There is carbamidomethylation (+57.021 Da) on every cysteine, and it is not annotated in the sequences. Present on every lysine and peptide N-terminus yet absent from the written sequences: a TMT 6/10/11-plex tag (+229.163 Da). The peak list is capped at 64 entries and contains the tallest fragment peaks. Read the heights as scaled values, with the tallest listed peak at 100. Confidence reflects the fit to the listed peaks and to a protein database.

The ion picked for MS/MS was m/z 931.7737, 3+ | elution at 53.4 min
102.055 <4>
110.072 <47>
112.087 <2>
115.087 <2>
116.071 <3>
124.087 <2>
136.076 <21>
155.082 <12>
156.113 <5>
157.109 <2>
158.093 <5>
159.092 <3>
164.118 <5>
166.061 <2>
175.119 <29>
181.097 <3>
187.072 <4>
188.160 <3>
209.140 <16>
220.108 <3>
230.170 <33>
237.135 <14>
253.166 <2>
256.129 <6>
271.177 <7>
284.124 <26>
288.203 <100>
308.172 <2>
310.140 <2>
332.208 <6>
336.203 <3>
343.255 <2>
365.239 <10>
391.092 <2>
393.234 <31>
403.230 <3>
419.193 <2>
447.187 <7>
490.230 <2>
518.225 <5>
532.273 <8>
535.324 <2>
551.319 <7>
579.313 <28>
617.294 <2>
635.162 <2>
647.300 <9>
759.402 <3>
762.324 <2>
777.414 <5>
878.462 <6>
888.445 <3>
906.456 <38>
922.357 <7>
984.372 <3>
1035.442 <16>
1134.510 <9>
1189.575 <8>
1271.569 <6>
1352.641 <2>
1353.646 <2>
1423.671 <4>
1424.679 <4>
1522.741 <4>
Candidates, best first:
#1 YWPTEPGEYAVHVICDDEDIR | very high, 99%
Modified residues: only the fixed ones
Error: +1.4 ppm
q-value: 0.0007
Observed mass: 2792.299 Da
Residues whose order the peaks leave open: P3-T4, P6-E8
Explained peaks:
immonium E 102.055
immonium H 110.072
immonium R-17 112.087
immonium Y 136.076
int PG 155.082
y1-18 157.109
y1-17 158.093
immonium W 159.092
y1 175.119
int GE 187.072
int VH-28 209.140
whole tag 230.170
int VH 237.135
y2-17 271.177
int EPG 284.124
y2 288.203
int AVH 308.172
int VHV 336.203
a1 365.239
int CDD 391.092
b1 393.234
y3 403.230
int PGEY 447.187
y8(2+) 518.225
y4 532.273
a2 551.319
b2 579.313
int PGEYAV 617.294
y5 647.300
b4-18 759.402
y6 762.324
b4 777.414
a5 878.462
b5-18 888.445
b5 906.456
y7 922.357
y8 1035.442
y9 1134.510
b8 1189.575
y10 1271.569
b9 1352.641
b9 isotope 1353.646
b10 1423.671
b10 isotope 1424.679
b11 1522.741

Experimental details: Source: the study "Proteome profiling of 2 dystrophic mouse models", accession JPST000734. The sample analysed here came from Mus musculus. Recorded for this sample: strain: C57BL/6 background; material: tibialis anterior muscle; health: mixed: healthy and Duchenne muscular dystrophy models; multiplexed genotypes: wild type, mdx, mdx52 (3 mice each); fraction: IEF fraction 21. The digest was prepared with trypsin. The spectra come from Q Exactive, and fragmentation was by HCD.